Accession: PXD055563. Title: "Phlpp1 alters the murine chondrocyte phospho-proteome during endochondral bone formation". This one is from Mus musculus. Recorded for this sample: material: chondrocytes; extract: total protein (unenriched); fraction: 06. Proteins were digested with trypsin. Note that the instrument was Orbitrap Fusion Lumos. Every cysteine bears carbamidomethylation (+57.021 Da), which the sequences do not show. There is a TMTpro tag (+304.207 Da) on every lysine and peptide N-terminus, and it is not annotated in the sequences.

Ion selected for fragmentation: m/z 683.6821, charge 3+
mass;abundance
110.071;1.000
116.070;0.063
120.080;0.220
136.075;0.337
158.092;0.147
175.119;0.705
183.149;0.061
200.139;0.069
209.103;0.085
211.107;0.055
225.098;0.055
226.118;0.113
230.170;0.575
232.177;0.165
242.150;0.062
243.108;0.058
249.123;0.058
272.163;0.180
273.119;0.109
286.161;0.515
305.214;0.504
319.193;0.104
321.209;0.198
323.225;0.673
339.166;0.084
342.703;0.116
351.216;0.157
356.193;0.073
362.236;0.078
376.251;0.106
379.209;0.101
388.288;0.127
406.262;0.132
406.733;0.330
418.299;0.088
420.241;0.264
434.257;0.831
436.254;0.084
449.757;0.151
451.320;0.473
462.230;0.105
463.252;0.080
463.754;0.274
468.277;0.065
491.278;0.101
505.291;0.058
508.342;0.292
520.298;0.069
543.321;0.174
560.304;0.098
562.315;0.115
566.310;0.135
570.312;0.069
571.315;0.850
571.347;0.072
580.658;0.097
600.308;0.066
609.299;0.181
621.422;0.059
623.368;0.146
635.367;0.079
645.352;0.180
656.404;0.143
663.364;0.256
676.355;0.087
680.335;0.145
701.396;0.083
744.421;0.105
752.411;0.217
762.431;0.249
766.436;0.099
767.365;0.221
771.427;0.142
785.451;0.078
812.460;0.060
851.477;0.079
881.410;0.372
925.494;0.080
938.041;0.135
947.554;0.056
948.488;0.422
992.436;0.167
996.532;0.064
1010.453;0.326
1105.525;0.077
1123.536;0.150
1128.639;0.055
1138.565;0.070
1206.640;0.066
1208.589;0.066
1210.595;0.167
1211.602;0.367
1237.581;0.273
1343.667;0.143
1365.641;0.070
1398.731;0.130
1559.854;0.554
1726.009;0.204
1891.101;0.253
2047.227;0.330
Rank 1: EHLQNLENSAFTADR
Match probability: 0.99
Theoretical neutral mass: 2048.0248 Da
Error: -0.1 ppm
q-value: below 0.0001
Protein: Ubiquitin carboxyl-terminal hydrolase 3 (Usp3, Q91W36)
Protein's organism: Mus musculus
Measured neutral mass: 2048.024 Da
Order not fixed by the main ion series: T12-D14
Peak identities: 110.071 = Imm-H, 571.315 = b(2), 434.257 = b(1), 175.119 = y(1), 286.161 = b(2) 2+, 305.214 = intact tag, 881.410 = y(8), 406.733 = b(4) 2+, 1010.453 = y(9), 463.754 = b(5) 2+, 1237.581 = y(11), 767.365 = y(7), 120.080 = Imm-F, 609.299 = y(5), 543.321 = a(2), 992.436 = y(9)-H2O, 1123.536 = y(10), 158.092 = y(1)-NH3, 680.335 = y(6), 656.404 = a(3), 406.262 = a(1), 342.703 = b(3) 2+, 273.119 = y(2)-NH3, 462.230 = y(4), 379.209 = HLQ internal, 676.355 = b(9)-H2O 2+, 1105.525 = y(10)-H2O, 356.193 = LQN internal, 1365.641 = y(12), 520.298 = b(6) 2+, 242.150 = LQ internal, 812.460 = b(4), 249.123 = FT internal, 243.108 = QN internal